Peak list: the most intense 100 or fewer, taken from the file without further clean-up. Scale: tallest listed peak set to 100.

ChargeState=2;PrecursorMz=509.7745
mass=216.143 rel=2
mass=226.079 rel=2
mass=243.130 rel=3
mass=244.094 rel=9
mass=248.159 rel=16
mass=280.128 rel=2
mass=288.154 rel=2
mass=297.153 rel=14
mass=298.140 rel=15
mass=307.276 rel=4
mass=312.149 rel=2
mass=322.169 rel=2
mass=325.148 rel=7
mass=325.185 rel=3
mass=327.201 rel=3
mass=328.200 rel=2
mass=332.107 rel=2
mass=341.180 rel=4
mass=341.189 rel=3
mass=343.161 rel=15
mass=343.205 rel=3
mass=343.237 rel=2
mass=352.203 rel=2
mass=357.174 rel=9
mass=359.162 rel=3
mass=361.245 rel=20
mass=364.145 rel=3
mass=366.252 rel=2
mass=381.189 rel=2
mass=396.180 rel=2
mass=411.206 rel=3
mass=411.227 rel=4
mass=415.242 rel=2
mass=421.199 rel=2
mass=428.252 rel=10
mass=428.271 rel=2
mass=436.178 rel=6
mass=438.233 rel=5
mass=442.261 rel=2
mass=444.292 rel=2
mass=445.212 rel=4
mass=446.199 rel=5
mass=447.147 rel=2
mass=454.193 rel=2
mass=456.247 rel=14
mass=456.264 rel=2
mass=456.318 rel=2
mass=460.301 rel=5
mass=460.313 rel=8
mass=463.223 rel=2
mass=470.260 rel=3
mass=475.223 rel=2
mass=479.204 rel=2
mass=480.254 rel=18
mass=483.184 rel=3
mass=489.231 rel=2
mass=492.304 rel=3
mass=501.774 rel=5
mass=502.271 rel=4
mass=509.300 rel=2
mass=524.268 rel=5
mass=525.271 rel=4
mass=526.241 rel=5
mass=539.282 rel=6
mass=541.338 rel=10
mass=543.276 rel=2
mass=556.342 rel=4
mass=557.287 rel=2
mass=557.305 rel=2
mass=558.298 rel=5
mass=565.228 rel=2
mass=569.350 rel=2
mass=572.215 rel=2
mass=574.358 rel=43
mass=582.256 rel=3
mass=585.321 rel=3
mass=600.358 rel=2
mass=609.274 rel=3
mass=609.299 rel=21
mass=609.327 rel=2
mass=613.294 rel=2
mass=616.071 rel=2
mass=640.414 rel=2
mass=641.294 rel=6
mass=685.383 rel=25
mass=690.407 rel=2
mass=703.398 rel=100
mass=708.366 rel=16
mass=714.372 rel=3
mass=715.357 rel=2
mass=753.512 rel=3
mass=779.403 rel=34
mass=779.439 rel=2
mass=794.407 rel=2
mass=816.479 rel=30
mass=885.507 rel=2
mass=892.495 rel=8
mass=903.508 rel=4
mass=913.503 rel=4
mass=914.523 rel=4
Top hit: DSLENVITK [confident, 99%]
Intensity explained: 50%
Cleavages seen: 7 of 8
Source protein: GTP-binding protein rho3 (rho3, O13928)
Taxon: Schizosaccharomyces pombe
Peak assignments:
- internal EN, 244.094
- y2, 248.159
- a3, 288.154
- b3-H2O, 298.140
- internal ENV-H2O, 325.148
- internal NVI, 327.201
- internal ENV, 343.161
- y3-H2O, 343.237
- y6^2, 352.203
- internal LEN, 357.174
- y3, 361.245
- internal NVIT, 428.252
- internal LENV, 456.247
- y4, 460.313
- y5-H2O, 556.342
- y5, 574.358
- y6-H2O, 685.383
- y6, 703.398
- y7, 816.479
- y8-H2O, 885.507
- y8, 903.508

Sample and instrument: Organism of origin: Schizosaccharomyces pombe 927. The sample: material: mitochondria; extract: anti-cMyc immunoprecipitate. The protein sample was treated with trypsin for digestion. The peptides were measured on timsTOF Pro.